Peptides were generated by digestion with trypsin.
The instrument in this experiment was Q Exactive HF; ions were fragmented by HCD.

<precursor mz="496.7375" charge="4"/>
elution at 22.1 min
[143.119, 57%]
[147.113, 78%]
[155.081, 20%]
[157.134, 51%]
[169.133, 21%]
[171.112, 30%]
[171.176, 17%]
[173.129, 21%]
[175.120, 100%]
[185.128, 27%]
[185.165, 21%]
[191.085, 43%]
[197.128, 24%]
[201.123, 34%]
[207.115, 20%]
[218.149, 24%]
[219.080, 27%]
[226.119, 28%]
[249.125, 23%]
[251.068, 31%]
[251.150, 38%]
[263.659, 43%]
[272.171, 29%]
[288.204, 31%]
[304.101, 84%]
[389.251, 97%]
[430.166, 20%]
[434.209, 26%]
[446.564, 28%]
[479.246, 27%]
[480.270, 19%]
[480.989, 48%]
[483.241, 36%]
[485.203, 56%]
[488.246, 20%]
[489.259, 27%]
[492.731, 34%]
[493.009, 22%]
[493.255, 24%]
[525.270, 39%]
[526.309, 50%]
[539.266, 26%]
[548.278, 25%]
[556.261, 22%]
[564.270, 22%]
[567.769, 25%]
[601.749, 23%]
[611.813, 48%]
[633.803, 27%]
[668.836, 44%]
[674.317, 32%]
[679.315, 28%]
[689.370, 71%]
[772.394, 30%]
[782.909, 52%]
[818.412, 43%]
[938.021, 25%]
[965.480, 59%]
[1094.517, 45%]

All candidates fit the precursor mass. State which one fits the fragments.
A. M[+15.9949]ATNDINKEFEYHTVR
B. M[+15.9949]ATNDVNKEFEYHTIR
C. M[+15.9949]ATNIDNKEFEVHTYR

B, namely M[+15.9949]ATNDVNKEFEYHTIR. Match counts for b and y ions: 3 for A, 14 for B and 2 for C.

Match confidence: secure
Interpreted peaks:
y1: 175.120
y2: 288.204
y3: 389.251
y4: 526.309
y4++: 263.659
y5: 689.370
y6: 818.412
y7: 965.480
y7++: 483.241
y8: 1094.517
y9++: 611.813
y10++: 668.836
y11+++: 479.246
b2: 219.080
b2-CH4SO: 155.081
a2: 191.085